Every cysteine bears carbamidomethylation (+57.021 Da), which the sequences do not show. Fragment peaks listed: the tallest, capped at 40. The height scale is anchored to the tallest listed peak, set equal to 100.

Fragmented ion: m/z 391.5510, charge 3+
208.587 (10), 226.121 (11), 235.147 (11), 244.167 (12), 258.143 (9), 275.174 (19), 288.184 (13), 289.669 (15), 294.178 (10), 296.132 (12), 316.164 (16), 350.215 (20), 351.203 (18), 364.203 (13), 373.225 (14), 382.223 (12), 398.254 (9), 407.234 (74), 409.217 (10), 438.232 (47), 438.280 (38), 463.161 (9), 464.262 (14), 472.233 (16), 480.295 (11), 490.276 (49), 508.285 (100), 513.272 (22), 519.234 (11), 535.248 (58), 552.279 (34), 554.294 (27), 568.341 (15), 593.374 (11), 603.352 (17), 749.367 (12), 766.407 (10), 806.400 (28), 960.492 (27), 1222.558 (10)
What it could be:
1) VLHGTINSGFK (confidence 0.99)
Molecular formula: C53H85N15O15
Bonds covered: 8 of 10
Measured neutral mass: 1171.631 Da
Order not fixed by the main ion series: V1-L2, F10-K11
Annotation: 294.178 y2, 351.203 y3, 438.232 y4, 552.279 y5, 766.407 y7, 960.492 y9, 350.215 b3, 407.234 b4, 508.285 b5, 535.248 y5-17, 749.367 y7-17, 806.400 y8-17, 472.233 y9-17^2+, 490.276 b5-18, 603.352 b6-18, 296.132 int HGT, 409.217 int LHGT

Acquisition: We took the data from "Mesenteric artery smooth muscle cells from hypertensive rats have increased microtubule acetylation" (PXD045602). The sample was sourced from Rattus norvegicus. Sample conditions: material: mesenteric artery; extract: anti-acetylated tubulin immunoprecipitation, trypsin and Glu-C digest. Digestion of the proteins employed trypsin. MS used: timsTOF Pro. Fragment m/z values are singly charged equivalents where a charge could be assigned, and as recorded otherwise.